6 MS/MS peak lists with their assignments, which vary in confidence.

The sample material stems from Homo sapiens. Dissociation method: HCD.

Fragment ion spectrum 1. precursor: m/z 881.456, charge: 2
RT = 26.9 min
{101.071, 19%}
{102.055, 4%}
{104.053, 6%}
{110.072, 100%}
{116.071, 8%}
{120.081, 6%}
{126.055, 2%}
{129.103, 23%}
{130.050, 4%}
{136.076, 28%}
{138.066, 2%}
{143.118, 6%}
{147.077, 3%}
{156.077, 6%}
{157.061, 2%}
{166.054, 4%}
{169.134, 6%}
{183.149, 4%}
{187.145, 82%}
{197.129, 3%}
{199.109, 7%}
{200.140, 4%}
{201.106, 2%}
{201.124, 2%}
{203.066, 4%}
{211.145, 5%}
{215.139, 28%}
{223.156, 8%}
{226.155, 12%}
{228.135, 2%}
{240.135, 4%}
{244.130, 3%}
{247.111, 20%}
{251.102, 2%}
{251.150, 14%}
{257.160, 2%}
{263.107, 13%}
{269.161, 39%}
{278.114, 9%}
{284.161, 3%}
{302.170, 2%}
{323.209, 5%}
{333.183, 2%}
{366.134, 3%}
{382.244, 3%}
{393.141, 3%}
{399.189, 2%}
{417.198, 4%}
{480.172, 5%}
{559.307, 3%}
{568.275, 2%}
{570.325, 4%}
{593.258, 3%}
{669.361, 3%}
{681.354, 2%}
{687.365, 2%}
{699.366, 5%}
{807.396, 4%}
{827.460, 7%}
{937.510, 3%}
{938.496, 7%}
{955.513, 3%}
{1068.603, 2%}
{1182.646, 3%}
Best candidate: TLSDYNIQKESTLHL
P(correct): 0.99
Neutral mass: 1760.897 Da
Peaks accounted for:
- 101.071: imm(Q)
- 102.055: imm(E)
- 110.072: imm(H)
- 136.076: imm(Y)
- 187.145: a2
- 197.129: b2-H2O
- 200.140: NI-CO internal
- 201.124: LS internal
- 203.066: SD internal
- 215.139: b2
- 228.135: NI internal
- 251.150: y2-H2O
- 257.160: QK internal
- 269.161: y2
- 278.114: YN internal
- 284.161: b3-H2O
- 302.170: b3
- 382.244: y3
- 393.141: DYN internal
- 399.189: b4-H2O
- 417.198: b4
- 480.172: SDYN internal
- 570.325: y5
- 681.354: y6-H2O
- 699.366: y6
- 807.396: b7
- 827.460: y7
- 937.510: y8-H2O
- 938.496: y8-NH3
- 955.513: y8
- 1068.603: y9
- 1182.646: y10

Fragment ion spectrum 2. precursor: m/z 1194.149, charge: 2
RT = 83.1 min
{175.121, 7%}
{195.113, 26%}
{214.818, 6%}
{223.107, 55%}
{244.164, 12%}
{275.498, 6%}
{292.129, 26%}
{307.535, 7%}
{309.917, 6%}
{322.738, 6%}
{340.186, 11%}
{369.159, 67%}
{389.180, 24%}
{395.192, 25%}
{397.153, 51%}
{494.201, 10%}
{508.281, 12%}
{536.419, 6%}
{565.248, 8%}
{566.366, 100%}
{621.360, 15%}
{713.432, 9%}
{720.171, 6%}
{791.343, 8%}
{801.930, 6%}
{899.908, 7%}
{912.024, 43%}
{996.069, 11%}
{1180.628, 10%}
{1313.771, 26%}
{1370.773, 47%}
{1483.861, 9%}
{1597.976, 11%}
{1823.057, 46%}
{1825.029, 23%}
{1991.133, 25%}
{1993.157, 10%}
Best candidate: [+42.0106]-PPC[+57.0215]PAPELLGGPSVFLFPPKPK
P(correct): 0.90
Neutral mass: 2386.283 Da
Peaks accounted for:
- 195.113: PP internal
- 244.164: y2
- 340.186: PEL internal
- 369.159: a3
- 395.192: PAPE internal
- 397.153: b3
- 494.201: b4
- 565.248: b5
- 566.366: y5
- 621.360: PAPELL internal
- 713.432: y6
- 791.343: b7
- 912.024: y17++
- 996.069: y19++
- 1313.771: y12
- 1370.773: y13
- 1483.861: y14
- 1823.057: y17
- 1991.133: y19

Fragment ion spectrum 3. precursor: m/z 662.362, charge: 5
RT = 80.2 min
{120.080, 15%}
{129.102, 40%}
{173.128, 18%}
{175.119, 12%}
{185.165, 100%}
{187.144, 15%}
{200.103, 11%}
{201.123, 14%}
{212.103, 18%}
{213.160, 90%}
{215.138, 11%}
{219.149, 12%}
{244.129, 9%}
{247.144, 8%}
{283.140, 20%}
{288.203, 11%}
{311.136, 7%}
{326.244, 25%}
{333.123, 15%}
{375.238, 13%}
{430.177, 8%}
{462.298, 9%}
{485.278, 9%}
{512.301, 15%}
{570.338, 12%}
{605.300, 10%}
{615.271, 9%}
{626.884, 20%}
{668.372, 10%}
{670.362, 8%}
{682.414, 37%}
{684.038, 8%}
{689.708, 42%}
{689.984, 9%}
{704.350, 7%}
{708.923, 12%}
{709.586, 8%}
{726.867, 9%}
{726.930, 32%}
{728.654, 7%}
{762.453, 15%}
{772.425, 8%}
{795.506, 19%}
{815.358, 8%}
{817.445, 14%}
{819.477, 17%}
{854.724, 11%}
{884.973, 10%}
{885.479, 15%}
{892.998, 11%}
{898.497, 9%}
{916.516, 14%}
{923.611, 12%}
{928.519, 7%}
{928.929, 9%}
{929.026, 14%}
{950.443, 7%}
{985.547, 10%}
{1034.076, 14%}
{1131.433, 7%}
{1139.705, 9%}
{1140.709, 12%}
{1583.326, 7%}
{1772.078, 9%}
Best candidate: VLLVFANKQDLPNAM[+15.9949]NAAEITDKLGLHSLR
P(correct): 0.90
Neutral mass: 3306.774 Da
Peaks accounted for:
- 120.080: imm(F)
- 175.119: y1
- 185.165: a2
- 213.160: b2
- 283.140: PNA internal
- 288.203: y2
- 326.244: b3
- 333.123: NAM[+15.9949] internal
- 375.238: y3
- 430.177: PNAM[+15.9949] internal
- 462.298: y8++
- 485.278: KQDL internal
- 512.301: y4
- 570.338: y10++
- 626.884: y11++
- 682.414: y6
- 689.708: y19+++
- 726.930: b13++
- 762.453: b14++

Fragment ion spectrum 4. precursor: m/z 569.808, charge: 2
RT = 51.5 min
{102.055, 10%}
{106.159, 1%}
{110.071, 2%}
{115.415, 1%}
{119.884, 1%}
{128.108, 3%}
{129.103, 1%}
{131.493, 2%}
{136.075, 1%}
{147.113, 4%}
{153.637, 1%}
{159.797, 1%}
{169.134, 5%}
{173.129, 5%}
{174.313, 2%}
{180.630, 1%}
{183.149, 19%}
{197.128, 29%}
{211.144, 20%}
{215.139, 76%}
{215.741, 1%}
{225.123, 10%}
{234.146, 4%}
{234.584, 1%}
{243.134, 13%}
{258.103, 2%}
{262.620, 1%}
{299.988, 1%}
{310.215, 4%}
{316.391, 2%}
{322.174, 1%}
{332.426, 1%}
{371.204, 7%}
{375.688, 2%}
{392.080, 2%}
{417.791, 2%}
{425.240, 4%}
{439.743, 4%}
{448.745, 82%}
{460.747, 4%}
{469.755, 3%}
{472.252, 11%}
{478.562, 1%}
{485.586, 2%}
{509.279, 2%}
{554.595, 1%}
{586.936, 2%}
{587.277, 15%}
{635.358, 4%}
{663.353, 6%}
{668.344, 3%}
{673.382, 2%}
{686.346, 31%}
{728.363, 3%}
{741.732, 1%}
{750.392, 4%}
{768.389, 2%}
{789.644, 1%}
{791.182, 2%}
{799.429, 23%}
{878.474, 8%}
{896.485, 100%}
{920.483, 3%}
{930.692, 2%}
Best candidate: [+42.0106]-SLPLVDTHSK
P(correct): 0.99
Protein match: Vimentin (VIM, P08670) | Position in protein: 430-439 | Neutral mass: 1137.601 Da
Peaks accounted for:
- 102.055: a1
- 110.071: imm(H)
- 129.103: y1-H2O
- 147.113: y1
- 183.149: LP-CO internal
- 211.144: LP internal
- 215.139: a2
- 225.123: b2-H2O
- 234.146: y2
- 243.134: b2
- 310.215: PLV internal
- 322.174: b3-H2O
- 371.204: y3
- 425.240: PLVD internal
- 439.743: y8-H2O++
- 448.745: y8++
- 472.252: y4
- 587.277: y5
- 686.346: y6
- 799.429: y7
- 878.474: y8-H2O
- 896.485: y8

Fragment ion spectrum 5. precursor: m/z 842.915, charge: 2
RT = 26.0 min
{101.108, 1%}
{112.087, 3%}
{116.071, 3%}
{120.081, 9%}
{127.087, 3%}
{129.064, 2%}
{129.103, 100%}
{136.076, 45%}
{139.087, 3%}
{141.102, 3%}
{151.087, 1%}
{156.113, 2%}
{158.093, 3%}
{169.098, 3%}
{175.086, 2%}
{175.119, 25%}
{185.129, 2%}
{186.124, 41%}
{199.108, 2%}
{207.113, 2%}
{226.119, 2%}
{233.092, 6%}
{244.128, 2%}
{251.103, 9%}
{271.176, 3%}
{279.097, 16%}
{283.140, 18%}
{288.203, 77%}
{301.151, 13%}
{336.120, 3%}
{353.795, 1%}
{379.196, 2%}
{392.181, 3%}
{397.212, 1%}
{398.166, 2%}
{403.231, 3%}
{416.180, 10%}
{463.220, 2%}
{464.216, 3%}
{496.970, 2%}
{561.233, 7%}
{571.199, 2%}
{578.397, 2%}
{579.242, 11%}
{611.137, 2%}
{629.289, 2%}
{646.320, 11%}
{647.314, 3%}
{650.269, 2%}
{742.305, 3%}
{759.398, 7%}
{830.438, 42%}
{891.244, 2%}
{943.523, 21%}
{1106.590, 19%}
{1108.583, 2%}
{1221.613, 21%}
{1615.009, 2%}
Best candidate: YDGKDYIALNEDLR
P(correct): 0.80
Not ruled out: YDGKDYLALNEDLR (prob. 0.20)
The I/L forms fit the peaks equally well.
Neutral mass: 1683.815 Da
Peaks accounted for, taking the likeliest candidate:
- 101.108: imm(K)
- 112.087: imm(R-NH3)
- 136.076: imm(Y)
- 158.093: y1-NH3
- 175.119: y1
- 185.129: IA internal
- 186.124: GK internal
- 244.128: KD internal
- 251.103: a2
- 271.176: y2-NH3
- 279.097: b2
- 288.203: y2
- 301.151: DGK internal
- 336.120: b3
- 392.181: DYI internal
- 403.231: y3
- 416.180: DGKD internal
- 463.220: DYIA internal
- 464.216: b4
- 561.233: b5-H2O
- 579.242: b5
- 629.289: y5-NH3
- 646.320: y5
- 742.305: b6
- 759.398: y6
- 830.438: y7
- 943.523: y8
- 1106.590: y9
- 1221.613: y10

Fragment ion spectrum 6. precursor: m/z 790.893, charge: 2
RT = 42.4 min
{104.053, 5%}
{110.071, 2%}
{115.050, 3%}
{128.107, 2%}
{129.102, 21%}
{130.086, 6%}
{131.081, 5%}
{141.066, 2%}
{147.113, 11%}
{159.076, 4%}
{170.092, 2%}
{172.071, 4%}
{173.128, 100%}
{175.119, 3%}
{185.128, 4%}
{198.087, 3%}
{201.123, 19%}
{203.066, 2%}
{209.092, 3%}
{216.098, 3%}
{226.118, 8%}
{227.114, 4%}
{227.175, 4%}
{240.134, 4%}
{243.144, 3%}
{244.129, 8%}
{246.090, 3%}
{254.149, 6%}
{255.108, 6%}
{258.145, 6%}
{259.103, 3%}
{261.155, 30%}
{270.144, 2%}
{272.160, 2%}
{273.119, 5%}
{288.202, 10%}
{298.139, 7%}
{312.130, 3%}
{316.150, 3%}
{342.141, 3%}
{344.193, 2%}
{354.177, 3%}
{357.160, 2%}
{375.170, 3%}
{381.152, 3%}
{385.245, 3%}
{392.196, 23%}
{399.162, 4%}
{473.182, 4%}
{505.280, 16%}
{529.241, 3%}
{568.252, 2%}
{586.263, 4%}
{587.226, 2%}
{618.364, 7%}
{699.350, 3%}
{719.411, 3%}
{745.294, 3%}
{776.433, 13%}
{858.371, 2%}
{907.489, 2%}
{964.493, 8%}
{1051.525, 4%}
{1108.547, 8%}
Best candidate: SLGGGTGSGMGTLLMNK
P(correct): 0.99
Protein match: Tubulin beta-1 chain (TUBB1, Q9H4B7) | Position in protein: 138-154 | Neutral mass: 1579.771 Da
Peaks accounted for:
- 104.053: imm(M)
- 115.050: GG internal
- 129.102: y1-H2O
- 130.086: y1-NH3
- 131.081: GT-CO internal
- 141.066: GT-H2O internal
- 147.113: y1
- 159.076: GT internal
- 172.071: GGG internal
- 173.128: a2
- 198.087: GGT-H2O internal
- 201.123: b2
- 216.098: GGT internal
- 227.175: LL internal
- 240.134: b3-H2O
- 243.144: y2-H2O
- 244.129: y2-NH3
- 246.090: MN internal
- 254.149: GTL-H2O internal
- 258.145: b3
- 261.155: y2
- 272.160: GTL internal
- 273.119: GGGT internal
- 354.177: b5-H2O
- 375.170: y3-NH3
- 385.245: GTLL internal
- 392.196: y3
- 505.280: y4
- 618.364: y5
- 719.411: y6
- 776.433: y7
- 964.493: y9
- 1051.525: y10
- 1108.547: y11